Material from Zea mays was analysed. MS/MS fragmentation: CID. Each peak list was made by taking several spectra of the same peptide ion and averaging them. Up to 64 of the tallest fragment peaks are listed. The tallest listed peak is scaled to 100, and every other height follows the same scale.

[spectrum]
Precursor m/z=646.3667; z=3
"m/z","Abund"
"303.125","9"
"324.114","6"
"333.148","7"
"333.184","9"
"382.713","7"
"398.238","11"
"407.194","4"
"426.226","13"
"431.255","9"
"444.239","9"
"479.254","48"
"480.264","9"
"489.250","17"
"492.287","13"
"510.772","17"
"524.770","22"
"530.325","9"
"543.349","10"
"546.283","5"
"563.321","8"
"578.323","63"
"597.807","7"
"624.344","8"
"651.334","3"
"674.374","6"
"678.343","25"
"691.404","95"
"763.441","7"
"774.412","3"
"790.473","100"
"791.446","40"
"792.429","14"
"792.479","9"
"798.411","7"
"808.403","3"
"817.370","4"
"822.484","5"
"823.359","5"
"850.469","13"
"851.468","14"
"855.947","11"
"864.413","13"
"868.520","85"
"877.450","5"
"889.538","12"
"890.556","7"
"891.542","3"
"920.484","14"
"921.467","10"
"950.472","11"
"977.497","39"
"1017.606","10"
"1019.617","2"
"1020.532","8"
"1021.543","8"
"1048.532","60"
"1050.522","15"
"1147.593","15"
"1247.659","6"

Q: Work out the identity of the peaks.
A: [(479.25, "y4"), (578.32, "y5 +V"), (691.40, "y6 +L"), (790.47, "y7 +V"), (889.54, "y8 +V"), (1017.61, "y10 +GA"), (855.95, "y16^2"), (492.29, "b4"), (563.32, "b5 +A"), (678.34, "b6 +D"), (920.48, "b8 +LE"), (977.50, "b9 +G"), (489.25, "b9^2"), (1048.53, "b10 +A"), (524.77, "b10^2"), (1147.59, "b11 +V"), (674.37, "y6-17"), (774.41, "b7-17"), (1020.53, "a10"), (333.15, "internal FAN"), (431.26, "internal LVFA"), (480.26, "y4 13C"), (1021.54, "a10 13C")]

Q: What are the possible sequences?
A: LLQHADLEGAVVLVFANK
Confidence: 0.99